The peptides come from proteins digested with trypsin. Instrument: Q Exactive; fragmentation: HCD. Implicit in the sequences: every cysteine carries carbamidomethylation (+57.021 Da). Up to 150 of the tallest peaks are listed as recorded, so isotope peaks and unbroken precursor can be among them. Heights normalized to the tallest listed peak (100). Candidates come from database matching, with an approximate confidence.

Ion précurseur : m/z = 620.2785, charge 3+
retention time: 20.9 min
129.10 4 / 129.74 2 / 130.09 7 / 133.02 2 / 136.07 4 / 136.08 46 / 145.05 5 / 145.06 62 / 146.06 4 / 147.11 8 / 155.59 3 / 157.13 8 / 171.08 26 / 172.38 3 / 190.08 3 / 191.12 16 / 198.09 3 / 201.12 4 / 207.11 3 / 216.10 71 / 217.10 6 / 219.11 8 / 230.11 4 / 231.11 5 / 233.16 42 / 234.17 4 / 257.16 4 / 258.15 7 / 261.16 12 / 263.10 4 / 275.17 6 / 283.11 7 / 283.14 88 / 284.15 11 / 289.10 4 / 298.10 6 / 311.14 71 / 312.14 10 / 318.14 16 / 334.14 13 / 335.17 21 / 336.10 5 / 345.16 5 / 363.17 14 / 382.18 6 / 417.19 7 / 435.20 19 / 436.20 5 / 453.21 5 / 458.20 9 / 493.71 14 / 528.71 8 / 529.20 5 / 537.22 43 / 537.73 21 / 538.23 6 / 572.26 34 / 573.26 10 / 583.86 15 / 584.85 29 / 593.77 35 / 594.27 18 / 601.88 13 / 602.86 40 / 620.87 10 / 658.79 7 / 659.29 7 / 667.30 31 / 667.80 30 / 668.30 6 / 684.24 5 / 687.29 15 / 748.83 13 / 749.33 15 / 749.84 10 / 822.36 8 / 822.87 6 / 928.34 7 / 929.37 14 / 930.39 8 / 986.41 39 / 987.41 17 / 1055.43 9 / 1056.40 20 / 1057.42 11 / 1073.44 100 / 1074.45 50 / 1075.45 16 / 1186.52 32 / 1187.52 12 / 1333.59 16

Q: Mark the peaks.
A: 147.11 is y1; 275.17 is y2; 435.20 is y3; 572.26 is y4; 687.29 is y5; 986.41 is y8; 493.71 is y8 2+; 1073.44 is y9; 537.22 is y9 2+; 1186.52 is y10; 593.77 is y10 2+; 1333.59 is y11; 667.30 is y11 2+; 748.83 is y12 2+; 822.36 is y13 2+; 145.06 is b2; 216.10 is b3; 363.17 is b4; 129.10 is y1-H2O; 130.09 is y1-NH3; 257.16 is y2-H2O; 258.15 is y2-NH3; 417.19 is y3-H2O; 1055.43 is y9-H2O; 528.71 is y9-NH3 2+; 658.79 is y11-NH3 2+; 198.09 is b3-H2O; 345.16 is b4-H2O; 335.17 is a4; 191.12 is AF-CO internal; 201.12 is IS internal; 219.11 is AF internal; 233.16 is FI-CO internal; 261.16 is FI internal; 283.14 is FY-CO internal; 289.10 is CQ internal; 298.10 is HC internal; 311.14 is FY internal; 382.18 is AFY internal; 458.20 is FYF internal; 136.08 is imm(Y); 146.06 is b2 13C; 217.10 is b3 13C; 234.17 is FI-CO internal 13C; 284.15 is FY-CO internal 13C; 312.14 is FY internal 13C; 537.73 is y9 2+ 13C; 538.23 is y9 2+ 13C2; 573.26 is y4 13C; 594.27 is y10 2+ 13C; 659.29 is y11-NH3 2+ 13C; 667.80 is y11 2+ 13C; 668.30 is y11 2+ 13C2; 749.33 is y12 2+ 13C; 822.87 is y13 2+ 13C; 987.41 is y8 13C; 1074.45 is y9 13C; 1075.45 is y9 13C2; 1187.52 is y10 13C

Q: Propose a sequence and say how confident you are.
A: SGAFYFISGNQDHCQK
Certainty: 0.99
Other possibilities: n/a

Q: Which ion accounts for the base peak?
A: The m/z 1073.44 peak is y9, meaning the last 9 residues (SGNQDHCQK), charge 1+.

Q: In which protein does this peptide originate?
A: Early nodulin-like protein 1 (ENODL1, Q9FN39, Arabidopsis thaliana), residues 104 to 119; number of other genes with the same peptide: 2.

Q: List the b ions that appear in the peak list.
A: b2, b3 and b4.